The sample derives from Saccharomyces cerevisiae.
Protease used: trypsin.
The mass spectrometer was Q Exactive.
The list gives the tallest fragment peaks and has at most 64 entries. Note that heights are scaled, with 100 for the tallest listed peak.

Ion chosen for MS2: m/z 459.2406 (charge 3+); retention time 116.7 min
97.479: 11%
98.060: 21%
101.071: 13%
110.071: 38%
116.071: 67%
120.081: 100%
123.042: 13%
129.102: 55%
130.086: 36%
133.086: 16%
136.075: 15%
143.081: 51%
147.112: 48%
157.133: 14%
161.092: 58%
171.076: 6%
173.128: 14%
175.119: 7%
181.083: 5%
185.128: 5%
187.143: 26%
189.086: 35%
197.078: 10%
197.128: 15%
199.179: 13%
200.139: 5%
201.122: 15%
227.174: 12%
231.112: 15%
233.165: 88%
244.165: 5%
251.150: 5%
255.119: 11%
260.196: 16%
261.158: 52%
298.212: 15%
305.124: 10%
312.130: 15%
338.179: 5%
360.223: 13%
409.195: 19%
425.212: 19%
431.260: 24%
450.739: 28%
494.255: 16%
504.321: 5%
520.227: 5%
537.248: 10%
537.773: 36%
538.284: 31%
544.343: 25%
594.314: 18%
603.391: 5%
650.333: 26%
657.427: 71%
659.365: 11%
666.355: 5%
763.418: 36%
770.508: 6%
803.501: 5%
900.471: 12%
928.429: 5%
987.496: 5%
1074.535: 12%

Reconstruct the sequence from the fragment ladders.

Precursor: m/z 459.2406; charge: 3+; neutral mass: 1374.700 Da.

y ladder from the C-terminus, baseline water + proton = 19.018:
y1 147.112: +128.094 = K
y2 260.196: +113.084 = L/I
y3 409.195: +148.999 = C(+45.99)
y4 537.248: +128.053 = Q
y5 650.333: +113.085 = L/I
y6 763.418: +113.085 = L/I
y7 900.471: +137.053 = H
y8 987.496: +87.025 = S
y9 1074.535: +87.039 = S
Step from the final y ion to the whole peptide (MH+): 301.17 = unidentified residues

Sequence with mass gaps: {301.17}SSHLLQC[Methylthio]LK. L is written for L/I.

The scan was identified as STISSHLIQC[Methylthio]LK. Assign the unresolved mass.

301.17 Da is STI, whose residues add up to 301.164.
Its calculated mass is 1374.700 Da, and the precursor gives 1374.700.

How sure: high
Annotated peaks: y(1)+ +K (147.112), y(2)+ +L (260.196), y(3)+ +C[Methylthio] (409.195), y(4)+ +Q (537.248), y(5)+ +I (650.333), y(6)+ +L (763.418), y(7)+ +H (900.471), y(7)++ (450.739), y(8)+ +S (987.496), y(8)++ (494.255), y(9)+ +S (1074.535), y(9)++ (537.773), y(10)++ +I (594.314), b(2)+ +ST (189.086), y(1)-H2O+ (129.102), y(1)-NH3+ (130.086), y(4)-NH3+ (520.227), b(2)-H2O+ (171.076), a(2)+ (161.092), internal SSH (312.130), internal SHL (338.179), internal ISSH (425.212), imm. Q (101.071), imm. H (110.071)